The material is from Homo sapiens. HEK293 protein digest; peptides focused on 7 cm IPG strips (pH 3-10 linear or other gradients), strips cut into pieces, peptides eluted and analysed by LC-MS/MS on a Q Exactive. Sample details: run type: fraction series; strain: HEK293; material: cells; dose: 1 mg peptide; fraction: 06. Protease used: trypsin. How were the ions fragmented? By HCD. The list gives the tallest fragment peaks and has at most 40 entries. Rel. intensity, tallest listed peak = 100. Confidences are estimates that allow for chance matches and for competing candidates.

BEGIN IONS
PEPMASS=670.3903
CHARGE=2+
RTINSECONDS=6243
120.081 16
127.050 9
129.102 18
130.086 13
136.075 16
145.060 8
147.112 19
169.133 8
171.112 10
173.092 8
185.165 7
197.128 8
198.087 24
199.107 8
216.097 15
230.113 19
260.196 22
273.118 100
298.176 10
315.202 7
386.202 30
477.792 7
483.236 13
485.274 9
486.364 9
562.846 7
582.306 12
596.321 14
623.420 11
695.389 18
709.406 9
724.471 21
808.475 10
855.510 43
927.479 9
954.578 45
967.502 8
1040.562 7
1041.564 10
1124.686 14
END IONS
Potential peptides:
#1 (carb)-TAGLVMTHLILK (confidence 99%)
Modified residues: carbamylation on the N-terminus; Elemental formula: C60H106N16O16S; Intensity explained: 69%; Source protein: Condensin complex subunit 1 (NCAPD2, Q15021); Position in protein: 1111-1122; Taxon: Homo sapiens; Observed mass: 1338.766 Da; Order taken from the database: none
Peak annotations: b3 (273.118) | y8 (954.578) | y7 (855.510) | b4 (386.202) | b2-H2O (198.087) | y2 (260.196) | y6 (724.471) | y1 (147.112) | y1-H2O (129.102) | b2 (216.097) | y10 (1124.686) | y1-NH3 (130.086) | int. MTHL (483.236) | y5 (623.420) | int. GL (171.112) | b5 (485.274) | y4 (486.364) | b1 (145.060) | b9 (967.502) | y8²⁺ (477.792) | y10²⁺ (562.846)